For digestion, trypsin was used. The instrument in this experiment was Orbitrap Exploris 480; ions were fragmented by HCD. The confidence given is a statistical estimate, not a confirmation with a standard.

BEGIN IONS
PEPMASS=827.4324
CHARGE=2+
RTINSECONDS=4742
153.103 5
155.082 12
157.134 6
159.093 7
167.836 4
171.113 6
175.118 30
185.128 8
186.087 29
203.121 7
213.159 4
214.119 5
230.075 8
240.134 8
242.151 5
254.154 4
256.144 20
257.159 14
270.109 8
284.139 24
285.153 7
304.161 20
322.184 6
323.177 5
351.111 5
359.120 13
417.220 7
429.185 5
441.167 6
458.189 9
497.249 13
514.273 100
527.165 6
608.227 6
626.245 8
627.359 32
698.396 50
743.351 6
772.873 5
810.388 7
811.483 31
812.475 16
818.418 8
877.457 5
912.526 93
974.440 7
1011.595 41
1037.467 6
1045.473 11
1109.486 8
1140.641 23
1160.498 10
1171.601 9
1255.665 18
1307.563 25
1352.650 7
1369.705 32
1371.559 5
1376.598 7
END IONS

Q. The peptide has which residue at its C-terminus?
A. That is arginine (R).

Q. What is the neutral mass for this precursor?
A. Mass (neutral) 1652.850 Da, computed as (m/z − 1.00728) × 2.

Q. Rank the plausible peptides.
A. GGAVNDEVTLALPGGQR
Confidence in the match: high
Other contenders: nothing close

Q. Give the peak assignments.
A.
y1	175.12
y4	417.22
y5	514.27
y6	627.36
y7	698.40
y8	811.48
y9	912.53
y10	1011.60
y11	1140.64
y12	1255.67
y13	1369.71
b3	186.09
b4	285.15
y5-NH3	497.25
b7-NH3	626.25
a4	257.16
parent-H2O(2+)	818.42
internal PG	155.08
internal LA-CO	157.13
internal AV	171.11
internal LA	185.13
internal VN	214.12
internal ND	230.08
internal NDE	359.12
internal VNDE	458.19

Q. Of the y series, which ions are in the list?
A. y1, y4, y5, y6, y7, y8, y9, y10, y11, y12 and y13.

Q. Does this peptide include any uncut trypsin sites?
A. Missed sites: 0.